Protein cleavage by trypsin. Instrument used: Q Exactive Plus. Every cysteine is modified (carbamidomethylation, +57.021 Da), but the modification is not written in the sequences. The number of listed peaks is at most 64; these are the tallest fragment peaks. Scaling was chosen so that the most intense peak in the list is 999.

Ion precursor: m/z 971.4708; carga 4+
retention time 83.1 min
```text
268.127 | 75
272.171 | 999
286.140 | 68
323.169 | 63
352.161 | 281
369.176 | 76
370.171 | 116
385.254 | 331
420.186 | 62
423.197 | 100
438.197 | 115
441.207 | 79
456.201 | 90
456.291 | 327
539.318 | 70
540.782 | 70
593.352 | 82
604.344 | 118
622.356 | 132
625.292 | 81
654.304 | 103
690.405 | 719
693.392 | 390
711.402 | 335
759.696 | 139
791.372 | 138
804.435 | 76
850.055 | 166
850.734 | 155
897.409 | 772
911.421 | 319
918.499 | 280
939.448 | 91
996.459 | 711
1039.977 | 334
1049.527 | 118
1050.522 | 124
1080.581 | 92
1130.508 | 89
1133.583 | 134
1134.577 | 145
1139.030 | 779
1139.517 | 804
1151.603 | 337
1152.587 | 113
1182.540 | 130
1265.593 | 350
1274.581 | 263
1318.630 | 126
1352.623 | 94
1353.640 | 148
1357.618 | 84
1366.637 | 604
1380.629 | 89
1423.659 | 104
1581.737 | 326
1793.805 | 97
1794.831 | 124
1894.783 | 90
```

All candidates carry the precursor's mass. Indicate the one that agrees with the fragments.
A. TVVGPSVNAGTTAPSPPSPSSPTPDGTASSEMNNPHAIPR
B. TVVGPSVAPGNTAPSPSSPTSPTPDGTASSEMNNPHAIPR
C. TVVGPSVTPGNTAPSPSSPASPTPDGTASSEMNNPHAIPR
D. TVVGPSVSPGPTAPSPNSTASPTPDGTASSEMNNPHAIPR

Answer: B
Tally of matched b and y ions: 17 for A, 27 for B, 17 for C and 18 for D.

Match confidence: 99%
Annotation: y2 at 272.171, y3 at 385.254, y4 at 456.291, y5 at 593.352, y6 at 690.405, y7 at 804.435, y8 at 918.499, y9 at 1049.527, y11 at 1265.593, y12 at 1352.623, y13 at 1423.659, y15 at 1581.737, y15^2 at 791.372, y17 at 1793.805, y17^2 at 897.409, y19^2 at 996.459, y20^2 at 1039.977, y22^2 at 1139.030, y22^3 at 759.696, y23^2 at 1182.540, y25^2 at 1274.581, y25^3 at 850.055, y27^2 at 1366.637, y27^3 at 911.421, b8 at 711.402, b12 at 1080.581, b13 at 1151.603, y22-NH3^2 at 1130.508, y27-H2O^2 at 1357.618, b7-H2O at 622.356, b8-H2O at 693.392, b13-H2O at 1133.583, b13-NH3 at 1134.577, int SPT-H2O at 268.127, int SPT at 286.140, int PSPS at 369.176, int PGNT at 370.171, int PGNTA at 441.207, y9 13C at 1050.522